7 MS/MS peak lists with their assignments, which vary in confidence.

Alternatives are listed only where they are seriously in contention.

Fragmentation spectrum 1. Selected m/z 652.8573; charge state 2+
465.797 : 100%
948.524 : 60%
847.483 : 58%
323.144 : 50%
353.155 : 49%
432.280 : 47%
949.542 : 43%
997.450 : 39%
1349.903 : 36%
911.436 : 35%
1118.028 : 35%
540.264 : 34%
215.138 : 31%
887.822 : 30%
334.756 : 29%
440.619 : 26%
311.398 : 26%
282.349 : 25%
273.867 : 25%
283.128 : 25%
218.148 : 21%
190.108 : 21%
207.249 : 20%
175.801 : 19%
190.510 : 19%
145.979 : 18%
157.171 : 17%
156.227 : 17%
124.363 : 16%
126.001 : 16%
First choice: IDQTSNTLTLAK
Probability: 90%
Fragment annotation: y2 at 218.148, y4 at 432.280, y8 at 847.483, y9 at 948.524

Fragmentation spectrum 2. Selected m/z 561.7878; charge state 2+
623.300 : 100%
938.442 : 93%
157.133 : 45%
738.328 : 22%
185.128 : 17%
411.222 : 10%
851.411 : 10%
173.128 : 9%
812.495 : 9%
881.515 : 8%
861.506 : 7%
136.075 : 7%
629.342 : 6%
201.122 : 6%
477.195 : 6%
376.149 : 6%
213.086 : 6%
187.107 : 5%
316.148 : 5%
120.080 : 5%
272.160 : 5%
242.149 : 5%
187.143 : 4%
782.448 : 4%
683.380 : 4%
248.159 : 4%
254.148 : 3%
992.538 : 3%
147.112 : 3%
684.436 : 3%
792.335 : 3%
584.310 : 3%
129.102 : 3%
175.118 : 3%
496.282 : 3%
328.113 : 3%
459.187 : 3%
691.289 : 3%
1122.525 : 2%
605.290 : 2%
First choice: AISLDPDYTK
Probability: 99%
Fragment annotation: y1-H2O at 129.102, immonium Y at 136.075, y1 at 147.112, a2 at 157.133, int. IS-CO at 173.128, b2 at 185.128, int. IS at 201.122, int. DP at 213.086, y2 at 248.159, b3-H2O at 254.148, b3 at 272.160, int. SLD at 316.148, int. DPD at 328.113, int. PDY at 376.149, y3 at 411.222, int. PDYT at 477.195, y5-H2O at 605.290, y5 at 623.300, y6 at 738.328, y7 at 851.411, y8 at 938.442

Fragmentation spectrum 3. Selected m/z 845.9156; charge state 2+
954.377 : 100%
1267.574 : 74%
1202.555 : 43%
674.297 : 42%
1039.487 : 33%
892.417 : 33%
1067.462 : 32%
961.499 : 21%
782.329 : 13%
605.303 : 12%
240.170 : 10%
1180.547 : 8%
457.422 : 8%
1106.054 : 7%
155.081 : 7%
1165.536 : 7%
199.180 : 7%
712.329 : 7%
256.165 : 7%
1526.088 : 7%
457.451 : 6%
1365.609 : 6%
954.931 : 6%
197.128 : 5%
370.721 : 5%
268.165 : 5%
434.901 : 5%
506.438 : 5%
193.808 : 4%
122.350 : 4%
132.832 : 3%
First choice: GVGPISLIGDESDFER
Probability: 90%
Fragment annotation: int. GP at 155.081, int. GPI at 268.165, y6 at 782.329, y8 at 954.377, y9 at 1067.462, y10 at 1180.547, y11 at 1267.574

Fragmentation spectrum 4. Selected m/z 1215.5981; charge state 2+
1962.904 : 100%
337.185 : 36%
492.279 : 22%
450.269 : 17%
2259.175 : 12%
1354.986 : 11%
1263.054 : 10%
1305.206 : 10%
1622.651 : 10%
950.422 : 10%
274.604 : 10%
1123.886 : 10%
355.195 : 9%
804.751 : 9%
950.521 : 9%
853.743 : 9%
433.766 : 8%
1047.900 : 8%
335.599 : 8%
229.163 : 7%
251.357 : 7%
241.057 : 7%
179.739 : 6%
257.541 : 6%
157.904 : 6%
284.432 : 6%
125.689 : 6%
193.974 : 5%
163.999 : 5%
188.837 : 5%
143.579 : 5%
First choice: GPVTIPVGEMSESNYYLTPTFK
Probability: 60%
Fragment annotation: b4-H2O at 337.185, b4 at 355.195, b5-H2O at 450.269, y4 at 492.279, y17 at 1962.904

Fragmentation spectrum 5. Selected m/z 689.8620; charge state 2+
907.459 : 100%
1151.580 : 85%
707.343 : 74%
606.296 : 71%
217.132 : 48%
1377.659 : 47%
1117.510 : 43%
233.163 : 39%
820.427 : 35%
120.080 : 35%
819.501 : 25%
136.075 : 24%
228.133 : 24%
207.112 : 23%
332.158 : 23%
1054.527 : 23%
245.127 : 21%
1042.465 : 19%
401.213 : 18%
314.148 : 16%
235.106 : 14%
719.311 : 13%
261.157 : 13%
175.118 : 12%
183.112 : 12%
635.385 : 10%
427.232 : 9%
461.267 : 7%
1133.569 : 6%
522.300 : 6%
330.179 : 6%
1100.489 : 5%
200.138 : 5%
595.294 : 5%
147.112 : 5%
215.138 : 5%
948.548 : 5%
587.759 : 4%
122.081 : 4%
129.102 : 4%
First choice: LNPFSITPYNGR
Probability: 99%
Fragment annotation: immonium F at 120.080, immonium Y at 136.075, y1 at 175.118, a2 at 200.138, int. FS-CO at 207.112, int. IT at 215.138, int. PF-CO at 217.132, b2 at 228.133, int. FS at 235.106, int. PF at 245.127, int. PFS-H2O at 314.148, int. PFS at 332.158, y5 at 606.296, y6 at 707.343, y7 at 820.427, y8 at 907.459, y9 at 1054.527, y10-H2O at 1133.569, y10 at 1151.580

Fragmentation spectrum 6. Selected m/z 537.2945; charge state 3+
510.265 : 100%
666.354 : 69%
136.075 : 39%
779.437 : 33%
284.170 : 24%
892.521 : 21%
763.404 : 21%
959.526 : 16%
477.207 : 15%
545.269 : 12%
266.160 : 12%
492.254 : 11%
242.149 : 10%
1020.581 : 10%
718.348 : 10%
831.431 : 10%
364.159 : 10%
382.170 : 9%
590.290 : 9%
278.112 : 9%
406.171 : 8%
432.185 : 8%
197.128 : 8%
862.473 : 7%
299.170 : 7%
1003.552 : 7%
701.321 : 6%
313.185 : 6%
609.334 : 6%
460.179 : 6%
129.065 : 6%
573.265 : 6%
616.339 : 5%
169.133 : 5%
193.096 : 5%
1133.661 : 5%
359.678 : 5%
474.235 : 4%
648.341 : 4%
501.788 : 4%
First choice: AGYNAIQLIGVPEHK
Probability: 99%
Fragment annotation: b2 at 129.065, immonium Y at 136.075, int. VP-CO at 169.133, int. VP at 197.128, int. IQ at 242.149, y2-H2O at 266.160, int. YN at 278.112, y2 at 284.170, int. NAI at 299.170, int. AIQ at 313.185, int. PEH at 364.159, b4 at 406.171, b5-NH3 at 460.179, b5 at 477.207, y4-H2O at 492.254, y9-H2O++ at 501.788, y4 at 510.265, b6-NH3 at 573.265, b6 at 590.290, y5 at 609.334, y6-H2O at 648.341, y6 at 666.354, b7-NH3 at 701.321, b7 at 718.348, y7 at 779.437, b8 at 831.431, y8 at 892.521, y9-NH3 at 1003.552, y9 at 1020.581, y10 at 1133.661

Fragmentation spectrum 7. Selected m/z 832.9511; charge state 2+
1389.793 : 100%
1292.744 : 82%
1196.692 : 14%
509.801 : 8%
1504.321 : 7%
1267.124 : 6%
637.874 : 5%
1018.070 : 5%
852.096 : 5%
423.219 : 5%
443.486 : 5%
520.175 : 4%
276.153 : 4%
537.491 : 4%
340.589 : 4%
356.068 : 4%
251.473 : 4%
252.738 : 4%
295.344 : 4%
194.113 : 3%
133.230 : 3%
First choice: GMSPPPLDAPLSIIEK
Probability: 60%
Fragment annotation: y2 at 276.153, y12-H2O++ at 637.874, y12 at 1292.744, y13 at 1389.793

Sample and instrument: Taxonomy: Arabidopsis thaliana. Proteins were cut into peptides with trypsin. Mass spectrometer: Q Exactive. These are deconvoluted peaks, so an ion of higher charge, the precursor included, can appear at its 1+ m/z.